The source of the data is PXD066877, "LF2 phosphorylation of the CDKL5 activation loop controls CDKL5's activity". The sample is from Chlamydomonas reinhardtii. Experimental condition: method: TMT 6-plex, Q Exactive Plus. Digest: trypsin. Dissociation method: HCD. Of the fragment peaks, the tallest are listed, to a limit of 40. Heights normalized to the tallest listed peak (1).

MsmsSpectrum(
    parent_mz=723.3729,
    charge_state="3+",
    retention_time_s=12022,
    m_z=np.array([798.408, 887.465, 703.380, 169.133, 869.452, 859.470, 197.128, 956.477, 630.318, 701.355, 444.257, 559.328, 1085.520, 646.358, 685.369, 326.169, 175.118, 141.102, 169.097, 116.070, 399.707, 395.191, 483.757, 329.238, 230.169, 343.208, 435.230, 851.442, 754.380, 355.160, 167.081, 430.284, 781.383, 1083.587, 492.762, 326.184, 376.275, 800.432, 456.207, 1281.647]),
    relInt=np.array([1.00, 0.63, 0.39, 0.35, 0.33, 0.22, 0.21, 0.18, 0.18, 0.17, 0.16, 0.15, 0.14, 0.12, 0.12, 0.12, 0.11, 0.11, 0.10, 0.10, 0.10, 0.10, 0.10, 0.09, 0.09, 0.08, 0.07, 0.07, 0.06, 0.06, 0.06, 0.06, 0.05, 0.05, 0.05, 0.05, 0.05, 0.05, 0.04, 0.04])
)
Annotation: 175.12: y1, 343.21: y3, 444.26: y4, 630.32: y6, 701.36: y7, 798.41: y8, 399.71: y8^2, 869.45: y9, 435.23: y9^2, 956.48: y10, 1085.52: y11, 1281.65: y13, 329.24: b1, 430.28: b2, 559.33: b3, 646.36: b4, 703.38: b5, 800.43: b6, 887.47: b7, 1083.59: b9, 326.18: y3-NH3, 781.38: y8-NH3, 851.44: y9-H2O, 685.37: b5-H2O, 859.47: a7, 141.10: int AP-CO, 169.10: int AP, 169.13: int PV-CO, 197.13: int PV, 326.17: int PVE, 355.16: int PAGE, 456.21: int PAGET, 230.17: intact tag
Match: [TMT6plex]-VTESGPSPVESAPAGETPAR
How sure: 0.99
Formula: C89[13C]4H151N24[15N]O34
Precursor error: +0.4 ppm
Share of listed intensity explained: 92%
Bond coverage: 16 of 19
Protein: Uncharacterized protein (CHLRE_12g486208v5, A0A2K3D2E8)
Location: 115-134
Order not fixed by the main ion series: P8-V9, G15-E16, P18-A19